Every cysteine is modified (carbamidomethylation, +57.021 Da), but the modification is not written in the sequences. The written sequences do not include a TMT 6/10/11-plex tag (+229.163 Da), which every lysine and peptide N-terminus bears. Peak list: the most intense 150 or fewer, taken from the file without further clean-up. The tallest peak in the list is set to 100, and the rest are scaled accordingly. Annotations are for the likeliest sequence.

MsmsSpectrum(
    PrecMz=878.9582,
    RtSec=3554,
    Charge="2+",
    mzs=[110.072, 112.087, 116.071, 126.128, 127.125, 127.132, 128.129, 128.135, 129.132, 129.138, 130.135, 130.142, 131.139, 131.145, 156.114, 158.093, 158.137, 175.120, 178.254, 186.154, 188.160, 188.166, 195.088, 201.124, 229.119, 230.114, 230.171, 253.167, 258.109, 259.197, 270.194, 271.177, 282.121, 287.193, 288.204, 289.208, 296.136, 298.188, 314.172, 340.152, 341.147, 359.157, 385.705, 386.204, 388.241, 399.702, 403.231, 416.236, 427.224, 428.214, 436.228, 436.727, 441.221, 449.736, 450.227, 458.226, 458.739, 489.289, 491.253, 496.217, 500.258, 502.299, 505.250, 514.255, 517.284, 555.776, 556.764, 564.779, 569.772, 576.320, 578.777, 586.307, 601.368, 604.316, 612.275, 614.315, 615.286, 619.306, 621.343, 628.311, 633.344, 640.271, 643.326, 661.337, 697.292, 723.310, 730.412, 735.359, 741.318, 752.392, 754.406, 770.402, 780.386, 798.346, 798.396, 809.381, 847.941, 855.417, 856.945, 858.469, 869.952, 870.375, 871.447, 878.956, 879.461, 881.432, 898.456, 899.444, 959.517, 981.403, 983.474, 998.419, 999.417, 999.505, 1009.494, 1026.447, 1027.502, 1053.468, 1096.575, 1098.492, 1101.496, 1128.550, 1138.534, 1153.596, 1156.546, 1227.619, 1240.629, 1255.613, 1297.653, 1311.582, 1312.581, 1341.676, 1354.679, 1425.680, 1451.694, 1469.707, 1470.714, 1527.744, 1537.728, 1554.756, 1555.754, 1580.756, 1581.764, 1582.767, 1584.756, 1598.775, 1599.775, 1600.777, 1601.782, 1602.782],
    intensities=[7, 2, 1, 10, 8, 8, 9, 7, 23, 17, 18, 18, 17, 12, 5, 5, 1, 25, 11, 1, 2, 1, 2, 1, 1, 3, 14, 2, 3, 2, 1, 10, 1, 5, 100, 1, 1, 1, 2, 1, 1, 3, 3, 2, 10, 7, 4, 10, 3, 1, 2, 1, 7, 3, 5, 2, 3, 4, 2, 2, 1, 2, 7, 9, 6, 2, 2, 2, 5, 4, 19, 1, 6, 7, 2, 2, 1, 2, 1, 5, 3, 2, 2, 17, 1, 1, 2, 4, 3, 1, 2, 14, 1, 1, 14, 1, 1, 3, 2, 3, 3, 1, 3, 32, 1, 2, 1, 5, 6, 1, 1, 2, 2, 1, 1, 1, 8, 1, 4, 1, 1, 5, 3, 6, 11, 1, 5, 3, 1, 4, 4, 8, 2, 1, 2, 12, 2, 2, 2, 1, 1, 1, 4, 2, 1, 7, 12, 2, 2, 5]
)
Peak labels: 110.072 -> imm(H), 112.087 -> imm(R-NH3), 126.128 -> reporter, 127.125 -> reporter, 127.132 -> reporter, 128.129 -> reporter, 128.135 -> reporter, 129.132 -> reporter, 129.138 -> reporter, 130.135 -> reporter, 130.142 -> reporter, 131.139 -> reporter, 131.145 -> reporter, 158.093 -> y1-NH3, 175.120 -> y1, 195.088 -> internal-GH, 201.124 -> internal-EV-CO, 229.119 -> internal-EV, 230.114 -> internal-TQ, 230.171 -> tag ion, 258.109 -> internal-QE, 259.197 -> a1, 270.194 -> y2-H2O, 271.177 -> y2-NH3, 282.121 -> internal-SGH, 287.193 -> b1, 288.204 -> y2, 289.208 -> y2 M+1, 296.136 -> internal-GHT, 314.172 -> internal-VVD, 341.147 -> internal-TQE-H2O, 359.157 -> internal-TQE, 388.241 -> a2, 403.231 -> y3, 416.236 -> b2, 441.221 -> b7-H2O^2, 450.227 -> b7^2, 458.226 -> internal-TQEV, 489.289 -> a3, 496.217 -> internal-HTQE, 502.299 -> y4, 505.250 -> b8-H2O^2, 514.255 -> b8^2, 517.284 -> b3, 569.772 -> b9-H2O^2, 576.320 -> a4, 578.777 -> b9^2, 586.307 -> b4-H2O, 601.368 -> y5, 604.316 -> b4, 619.306 -> b10-H2O^2, 628.311 -> b10^2, 633.344 -> a5, 643.326 -> b5-H2O, 661.337 -> b5, 730.412 -> y6, 735.359 -> b12^2, 770.402 -> a6, 780.386 -> b6-H2O, 798.396 -> b6, 858.469 -> y7, 869.952 -> precursor-H2O^2, 871.447 -> a7, 878.956 -> precursor^2, 879.461 -> precursor^2 M+1, 881.432 -> b7-H2O, 899.444 -> b7, 959.517 -> y8, 999.505 -> a8, 1009.494 -> b8-H2O, 1027.502 -> b8, 1096.575 -> y9, 1128.550 -> a9, 1138.534 -> b9-H2O, 1153.596 -> y10, 1156.546 -> b9, 1227.619 -> a10, 1240.629 -> y11, 1255.613 -> b10, 1341.676 -> y12, 1354.679 -> b11, 1451.694 -> b12-H2O, 1469.707 -> b12, 1470.714 -> b12 M+1
Best hit: GETSGHTQEVVDLR
Match probability: 0.99
Chemical formula: C70[13C]4H122N21[15N]O27 | Calculated monoisotopic mass: 1755.8954 Da | Error: +3.6 ppm | Matched intensity: 81% | Bonds covered: 13 of 13 | Neutral mass: 1755.902 Da | Stretches of unproven order: none

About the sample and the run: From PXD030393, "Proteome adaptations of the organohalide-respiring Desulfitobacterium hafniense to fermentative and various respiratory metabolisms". Biological source: Desulfitobacterium hafniense DCB-2. Sample conditions: strain: DCB-2; material: cells; extract: OFF-Gel peptide fraction; fraction: 02. Peptides were produced with trypsin as the protease. Data were collected with HCD fragmentation on Orbitrap Fusion Lumos.